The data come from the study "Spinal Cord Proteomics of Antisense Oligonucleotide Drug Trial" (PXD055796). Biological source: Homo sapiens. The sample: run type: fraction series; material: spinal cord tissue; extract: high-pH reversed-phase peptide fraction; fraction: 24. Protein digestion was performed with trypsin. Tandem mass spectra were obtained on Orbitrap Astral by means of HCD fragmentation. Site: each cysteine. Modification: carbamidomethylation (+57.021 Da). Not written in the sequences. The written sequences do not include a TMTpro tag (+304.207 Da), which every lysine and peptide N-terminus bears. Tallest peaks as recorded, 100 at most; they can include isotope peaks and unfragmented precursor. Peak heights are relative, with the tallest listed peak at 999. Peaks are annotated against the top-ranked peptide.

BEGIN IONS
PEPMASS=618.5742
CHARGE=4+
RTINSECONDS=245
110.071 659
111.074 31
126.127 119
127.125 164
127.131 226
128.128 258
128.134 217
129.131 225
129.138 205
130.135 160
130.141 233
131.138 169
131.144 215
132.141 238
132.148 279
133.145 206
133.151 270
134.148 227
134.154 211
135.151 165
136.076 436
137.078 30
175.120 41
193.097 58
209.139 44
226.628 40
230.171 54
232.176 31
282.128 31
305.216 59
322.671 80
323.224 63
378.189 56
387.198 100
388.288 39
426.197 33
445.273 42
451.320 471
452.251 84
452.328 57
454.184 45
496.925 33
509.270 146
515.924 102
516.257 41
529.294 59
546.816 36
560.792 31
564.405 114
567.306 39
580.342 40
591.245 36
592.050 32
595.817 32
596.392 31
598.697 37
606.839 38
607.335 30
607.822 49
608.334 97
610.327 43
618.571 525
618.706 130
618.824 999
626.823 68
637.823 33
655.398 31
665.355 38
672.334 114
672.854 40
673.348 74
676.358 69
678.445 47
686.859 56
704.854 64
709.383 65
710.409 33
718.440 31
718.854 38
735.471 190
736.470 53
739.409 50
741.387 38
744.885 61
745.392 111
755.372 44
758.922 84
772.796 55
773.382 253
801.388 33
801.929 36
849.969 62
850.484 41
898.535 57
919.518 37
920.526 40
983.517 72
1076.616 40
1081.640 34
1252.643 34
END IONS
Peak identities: 451.320 [y(1)] | 564.405 [y(2)] | 678.445 [y(3)] | 735.471 [y(4)] | 898.535 [y(5)] | 1252.643 [y(8)] | 626.823 [y(8) 2+] | 676.358 [y(9) 2+] | 744.885 [y(10) 2+] | 496.925 [y(10) 3+] | 452.251 [b(1)] | 509.270 [b(2)] | 672.334 [b(3)] | 773.382 [b(4)] | 983.517 [b(6)] | 560.792 [b(7) 2+] | 610.327 [b(8) 2+] | 718.854 [b(10) 2+] | 718.440 [y(4)-NH3] | 445.273 [b(2)-CH4SO] | 608.334 [b(3)-CH4SO] | 709.383 [b(4)-CH4SO] | 755.372 [b(4)-H2O] | 919.518 [b(6)-CH4SO] | 745.392 [a(4)] | 618.571 [prec 4+] | 454.184 [internal-HVGC] | 110.071 [immonium H] | 136.076 [immonium Y] | 305.216 [cleaved tag] | 126.127 [reporter ion] | 127.125 [reporter ion] | 127.131 [reporter ion] | 128.128 [reporter ion] | 128.134 [reporter ion] | 129.131 [reporter ion] | 129.138 [reporter ion] | 130.135 [reporter ion] | 130.141 [reporter ion] | 131.138 [reporter ion] | 131.144 [reporter ion] | 132.141 [reporter ion] | 132.148 [reporter ion] | 133.145 [reporter ion] | 133.151 [reporter ion] | 134.148 [reporter ion] | 134.154 [reporter ion] | 135.151 [reporter ion] | 111.074 [immonium H isotope] | 137.078 [immonium Y isotope] | 618.824 [prec 4+ isotope] | 736.470 [y(4) isotope] | 920.526 [b(6)-CH4SO isotope]
First choice: M(ox)GYTPLHVGCHYGNIK
P(correct): 99%
Elemental formula: C98[13C]14H173N25[15N]4O29S2
Theoretical neutral mass: 2470.2747 Da
Precursor mass error: -2.8 ppm
Explained intensity: 80%
Bond coverage: 13 of 15
Protein: Ankyrin-3 (ANK3, Q12955)
Protein positions: 729-744
Observed mass: 2470.268 Da